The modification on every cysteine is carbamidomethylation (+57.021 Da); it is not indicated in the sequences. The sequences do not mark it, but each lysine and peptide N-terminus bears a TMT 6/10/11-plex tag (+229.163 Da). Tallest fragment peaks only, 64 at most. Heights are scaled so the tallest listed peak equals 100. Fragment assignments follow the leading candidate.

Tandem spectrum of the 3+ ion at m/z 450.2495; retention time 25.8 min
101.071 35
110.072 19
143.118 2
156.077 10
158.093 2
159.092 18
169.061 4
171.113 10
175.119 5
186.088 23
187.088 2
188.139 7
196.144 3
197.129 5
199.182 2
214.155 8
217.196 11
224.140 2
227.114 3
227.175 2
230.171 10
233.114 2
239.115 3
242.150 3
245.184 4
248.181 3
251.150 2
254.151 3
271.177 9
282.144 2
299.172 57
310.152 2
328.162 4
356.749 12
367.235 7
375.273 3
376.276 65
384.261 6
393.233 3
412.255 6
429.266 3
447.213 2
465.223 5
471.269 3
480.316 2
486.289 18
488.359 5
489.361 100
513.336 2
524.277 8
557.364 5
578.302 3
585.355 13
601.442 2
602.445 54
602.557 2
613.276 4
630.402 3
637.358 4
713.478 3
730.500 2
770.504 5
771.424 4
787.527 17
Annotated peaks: 156.077 [y1 +H] | 227.114 [y2 +A] | 328.162 [y3 +T] | 465.223 [y4 +H] | 233.114 [y4++] | 578.302 [y5 +L] | 429.266 [b2 +AQ] | 486.289 [b3 +G] | 585.355 [b4 +V] | 310.152 [y3-H2O] | 447.213 [y4-H2O] | 557.364 [a4] | 101.071 [immonium Q] | 110.072 [immonium H] | 159.092 [immonium W] | 230.171 [whole tag]
Top candidate: AQGVWLHTAH (0.95)
Molecular formula: C59[13C]4H94N17[15N]O15; Calculated mass: 1347.7251 Da; Precursor error: +1.2 ppm; Matched intensity: 24%; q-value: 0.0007; Precursor neutral mass: 1347.727 Da

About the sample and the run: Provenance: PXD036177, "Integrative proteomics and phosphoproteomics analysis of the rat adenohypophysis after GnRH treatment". Sample species: Rattus norvegicus. The study asks how gonadotropin-releasing hormone (GnRH) stimulation changes protein abundance and protein phosphorylation in the rat adenohypophysis, in relation to FSH synthesis and secretion. Male rats received a GnRH analog (gonadorelin) or served as negative controls, three pooled replicates per group. Samples were TMT-labelled, combined, fractionated by high-pH HPLC and analysed for the proteome and an IMAC-enriched phosphoproteome. Experimental condition: material: adenohypophysis; multiplexed conditions: negative control and GnRH (gonadorelin) treated. Enzyme used for proteolysis: trypsin. MS2 spectra: HCD, acquired on Q Exactive HF.